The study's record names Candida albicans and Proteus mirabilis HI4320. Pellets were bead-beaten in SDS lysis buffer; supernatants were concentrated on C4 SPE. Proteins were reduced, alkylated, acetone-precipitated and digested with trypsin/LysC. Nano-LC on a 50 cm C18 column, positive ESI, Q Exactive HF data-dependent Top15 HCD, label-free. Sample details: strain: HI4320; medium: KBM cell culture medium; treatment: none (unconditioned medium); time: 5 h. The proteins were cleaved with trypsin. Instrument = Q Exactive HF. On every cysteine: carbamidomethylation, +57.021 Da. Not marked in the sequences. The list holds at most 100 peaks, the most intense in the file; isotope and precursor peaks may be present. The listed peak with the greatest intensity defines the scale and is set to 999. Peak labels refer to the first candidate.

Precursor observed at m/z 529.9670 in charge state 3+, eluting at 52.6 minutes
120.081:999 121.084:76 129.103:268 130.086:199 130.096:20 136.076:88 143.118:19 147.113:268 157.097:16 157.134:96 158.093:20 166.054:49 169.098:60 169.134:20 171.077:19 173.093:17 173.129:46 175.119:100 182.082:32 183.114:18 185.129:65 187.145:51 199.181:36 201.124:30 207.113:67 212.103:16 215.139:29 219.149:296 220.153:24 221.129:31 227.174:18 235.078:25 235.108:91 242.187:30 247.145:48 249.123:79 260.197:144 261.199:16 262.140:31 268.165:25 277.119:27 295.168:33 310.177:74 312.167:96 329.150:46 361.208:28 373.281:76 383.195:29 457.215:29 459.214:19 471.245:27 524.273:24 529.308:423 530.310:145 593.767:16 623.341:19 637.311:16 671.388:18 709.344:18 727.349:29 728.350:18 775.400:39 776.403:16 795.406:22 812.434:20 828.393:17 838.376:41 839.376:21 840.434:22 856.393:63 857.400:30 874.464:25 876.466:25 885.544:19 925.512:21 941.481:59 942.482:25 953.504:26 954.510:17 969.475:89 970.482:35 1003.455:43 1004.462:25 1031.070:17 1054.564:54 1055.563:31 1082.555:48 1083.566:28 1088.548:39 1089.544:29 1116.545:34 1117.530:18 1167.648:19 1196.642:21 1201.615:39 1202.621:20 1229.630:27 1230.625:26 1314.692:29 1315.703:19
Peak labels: 147.11 = y1+ | 260.20 = y2+ | 373.28 = y3+ | 187.15 = y3++ | 885.54 = y8+ | 671.39 = y12++ | 247.15 = b2+ | 129.10 = y1-H2O+ | 130.09 = y1-NH3+ | 242.19 = y2-H2O+ | 219.15 = a2+ | 173.13 = internal SI-CO | 183.11 = internal SI-H2O | 201.12 = internal SI | 249.12 = internal FE-CO | 277.12 = internal FE | 457.22 = internal EGNR | 120.08 = imm(F) | 121.08 = imm(F) iso1 | 220.15 = a2+ iso1 | 261.20 = y2+ iso1
Call: VFEGNRPTNSILLK
Confidence: highly likely
Mods: none
Chemical formula: C71H118N20O21
Theoretical neutral mass: 1586.8780 Da
Precursor error: +0.7 ppm
Intensity explained: 46%
Bonds covered: 5 of 13
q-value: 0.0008
Protein match: Glucose-6-phosphate isomerase (pgi, B4EYR8)
Protein positions: 462-475
Species: Proteus mirabilis
Measured neutral mass: 1586.879 Da
Order not fixed by the main ion series: V1-F2, E3-R6, P7-I11